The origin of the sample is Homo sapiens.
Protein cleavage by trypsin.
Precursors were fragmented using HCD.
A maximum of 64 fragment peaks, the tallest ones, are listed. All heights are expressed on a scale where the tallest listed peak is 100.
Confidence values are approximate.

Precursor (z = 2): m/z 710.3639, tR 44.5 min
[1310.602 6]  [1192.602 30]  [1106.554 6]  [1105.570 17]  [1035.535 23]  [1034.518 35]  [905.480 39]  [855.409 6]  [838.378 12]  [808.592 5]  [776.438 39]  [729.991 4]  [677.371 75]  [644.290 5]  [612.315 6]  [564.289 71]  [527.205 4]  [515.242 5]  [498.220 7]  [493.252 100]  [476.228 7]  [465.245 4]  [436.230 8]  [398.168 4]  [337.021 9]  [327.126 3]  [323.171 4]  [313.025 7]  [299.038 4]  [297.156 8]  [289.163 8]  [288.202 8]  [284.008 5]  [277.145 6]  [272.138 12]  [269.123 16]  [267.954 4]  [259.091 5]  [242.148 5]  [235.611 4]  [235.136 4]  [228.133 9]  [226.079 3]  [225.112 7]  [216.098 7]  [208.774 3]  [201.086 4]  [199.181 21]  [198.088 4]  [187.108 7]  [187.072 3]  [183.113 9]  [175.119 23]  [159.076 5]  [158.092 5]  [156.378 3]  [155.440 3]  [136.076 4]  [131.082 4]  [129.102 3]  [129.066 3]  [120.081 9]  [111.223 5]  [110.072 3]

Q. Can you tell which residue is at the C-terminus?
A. Arginine (R)

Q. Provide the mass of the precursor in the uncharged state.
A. Computed: 1418.713 Da. Method: (m/z − 1.00728) × 2.

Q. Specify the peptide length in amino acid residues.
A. It has 14 residues.

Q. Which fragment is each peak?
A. 120.081 (imm(F)), 129.066 (b2), 131.082 (int(SA-CO)), 158.092 (y1-NH3), 159.076 (int(SA)), 175.119 (y1), 187.108 (int(VS)), 201.086 (int(AE)), 228.133 (b3), 242.148 (int(IAG)), 259.091 (int(EQ[Deamidated])), 272.138 (y2-NH3), 289.163 (y2), 297.156 (b4-H2O), 436.230 (y3), 476.228 (y4-NH3), 493.252 (y4), 515.242 (b6), 564.289 (y5), 644.290 (b7), 677.371 (y6), 776.438 (y7), 905.480 (y8), 1034.518 (y9), 1105.570 (y10), 1192.602 (y11)

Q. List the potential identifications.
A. GAVSAEQ[Deamidated]VIAGFNR
ID confidence: 0.99
Runners-up: none close

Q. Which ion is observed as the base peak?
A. m/z: 493.252 | Ion: y4 | Description: the last 4 residues (GFNR), charge 1+

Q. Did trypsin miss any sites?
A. No missed cleavages.

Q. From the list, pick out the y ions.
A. y1, y2, y3, y4, y5, y6, y7, y8, y9, y10 and y11.

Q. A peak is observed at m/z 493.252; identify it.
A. m/z 493.252: y4, the last 4 residues (GFNR), charge 1+.